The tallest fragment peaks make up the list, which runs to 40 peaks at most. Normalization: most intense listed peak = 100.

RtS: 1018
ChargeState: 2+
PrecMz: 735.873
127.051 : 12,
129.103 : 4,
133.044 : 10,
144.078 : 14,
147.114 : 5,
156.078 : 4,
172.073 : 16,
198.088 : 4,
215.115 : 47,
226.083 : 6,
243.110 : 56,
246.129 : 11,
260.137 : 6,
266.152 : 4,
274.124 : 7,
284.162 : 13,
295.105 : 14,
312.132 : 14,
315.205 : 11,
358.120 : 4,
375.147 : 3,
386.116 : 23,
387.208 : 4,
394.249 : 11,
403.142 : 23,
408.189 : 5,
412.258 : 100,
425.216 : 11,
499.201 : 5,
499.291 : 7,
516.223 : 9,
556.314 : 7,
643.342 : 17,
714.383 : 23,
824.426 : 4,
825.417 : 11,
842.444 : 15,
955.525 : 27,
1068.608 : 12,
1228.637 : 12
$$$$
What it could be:
1. [Carbamidomethyl]-NAC[Carbamidomethyl]ILQASGSPPAK: likely, 70%
2. something else: long shot, 30%
Explained peaks: y1 +K = 147.114 | y3 +PA = 315.205 | y4 +P = 412.258 | y5 +S = 499.291 | y6 +G = 556.314 | y7 +S = 643.342 | y8 +A = 714.383 | y9 +Q = 842.444 | y10 +L = 955.525 | y11 +I = 1068.608 | y12 +C[Carbamidomethyl] = 1228.637 | b1 +[Carbamidomethyl]-N = 172.073 | b2 +A = 243.110 | b3 +C[Carbamidomethyl] = 403.142 | b4 +I = 516.223 | y1-H2O = 129.103 | y4-H2O = 394.249 | y9-H2O = 824.426 | y9-NH3 = 825.417 | b2-NH3 = 226.083 | b3-NH3 = 386.116 | b4-NH3 = 499.201 | a1 = 144.078 | a2 = 215.115 | a3 = 375.147 | internal C[Carbamidomethyl]I-CO = 246.129 | internal PPA = 266.152 | internal C[Carbamidomethyl]I = 274.124 | internal C[Carbamidomethyl]IL = 387.208 | imm. C(cam) = 133.044

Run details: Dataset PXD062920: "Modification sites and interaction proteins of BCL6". The sample originates from Homo sapiens. Experimental condition: material: BCL6 immunocomplex gel band; extract: BCL6 immunoprecipitation, in-gel trypsin digest; treatment: bait: BCL6. Peptides were generated by digestion with trypsin. Instrument: Orbitrap Fusion Lumos (fragmentation by HCD).